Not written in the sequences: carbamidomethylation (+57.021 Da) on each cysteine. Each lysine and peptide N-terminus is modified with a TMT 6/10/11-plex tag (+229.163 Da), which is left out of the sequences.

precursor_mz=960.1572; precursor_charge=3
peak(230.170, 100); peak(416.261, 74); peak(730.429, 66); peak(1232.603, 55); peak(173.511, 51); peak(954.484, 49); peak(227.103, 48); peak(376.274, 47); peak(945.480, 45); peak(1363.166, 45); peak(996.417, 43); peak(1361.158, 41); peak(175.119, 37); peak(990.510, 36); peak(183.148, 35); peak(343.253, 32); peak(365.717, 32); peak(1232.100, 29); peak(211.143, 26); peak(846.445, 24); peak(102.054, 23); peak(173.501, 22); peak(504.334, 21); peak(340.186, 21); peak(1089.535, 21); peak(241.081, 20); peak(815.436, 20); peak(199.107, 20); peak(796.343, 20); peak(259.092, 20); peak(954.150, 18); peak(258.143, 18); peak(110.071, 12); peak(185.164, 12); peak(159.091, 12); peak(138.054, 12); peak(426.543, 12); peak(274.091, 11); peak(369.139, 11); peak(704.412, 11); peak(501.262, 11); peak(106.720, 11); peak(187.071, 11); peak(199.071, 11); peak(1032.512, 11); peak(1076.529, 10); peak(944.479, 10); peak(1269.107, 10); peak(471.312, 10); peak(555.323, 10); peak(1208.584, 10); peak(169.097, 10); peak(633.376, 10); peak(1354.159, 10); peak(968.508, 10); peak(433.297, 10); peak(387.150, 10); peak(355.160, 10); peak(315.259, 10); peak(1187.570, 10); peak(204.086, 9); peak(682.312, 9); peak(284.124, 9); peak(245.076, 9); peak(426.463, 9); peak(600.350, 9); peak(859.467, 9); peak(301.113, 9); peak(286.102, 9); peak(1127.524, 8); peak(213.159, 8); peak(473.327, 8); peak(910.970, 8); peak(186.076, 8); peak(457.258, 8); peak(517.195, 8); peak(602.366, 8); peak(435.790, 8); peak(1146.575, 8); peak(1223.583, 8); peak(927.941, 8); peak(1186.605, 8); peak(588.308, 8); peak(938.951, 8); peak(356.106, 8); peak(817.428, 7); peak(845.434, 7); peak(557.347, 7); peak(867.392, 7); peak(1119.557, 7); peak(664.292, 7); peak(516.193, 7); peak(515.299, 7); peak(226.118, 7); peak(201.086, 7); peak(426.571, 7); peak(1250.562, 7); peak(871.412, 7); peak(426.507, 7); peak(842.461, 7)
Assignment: LQEQFDEQSKENENIGDQLR
Est. probability: 99%
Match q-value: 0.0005
Taxon: Homo sapiens
Observed mass: 2877.450 Da
Stretches of unproven order: Q4-D6, Q8-K10, G16-D17, Q18-L19
Assigned peaks: imm E 102.054 | y1+ 175.119 | intact tag 230.170 | internal-GDQ 301.113 | a1+ 315.259 | b1+ 343.253 | y3+ 416.261 | b2+ 471.312 | y5+ 588.308 | b3+ 600.350 | y7+ 815.436 | b10++ 846.445 | b11++ 910.970 | y8+ 944.479 | parent-H2O+++ 954.150 | parent-NH3+++ 954.484 | b6+ 990.510 | b13++ 1032.512 | b14++ 1089.535 | b7+ 1119.557 | y10+ 1187.570 | b17-NH3++ 1223.583 | b17++ 1232.100 | b17++ M+1 1232.603

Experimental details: The sample is from Homo sapiens. SDS lysis of frozen tumour tissue, pooling per subgroup, trypsin digestion, TMT 4-plex labelling, basic pH RP fractionation into 12 fractions, TiO2 phosphopeptide enrichment; nanoLC-MS/MS on Orbitrap Fusion/Velos, HCD, data-dependent. Experimental condition: material: pituitary tumour tissue; clinical group: non-functioning pituitary tumour; extract: TiO2 phosphopeptide enrichment; tmt channels: non-invasive/non-recurrent (126), invasive (127, 129), recurrent (130); fraction: bRPLC fraction 12. Proteolysis: trypsin. Note that fragmentation was by HCD.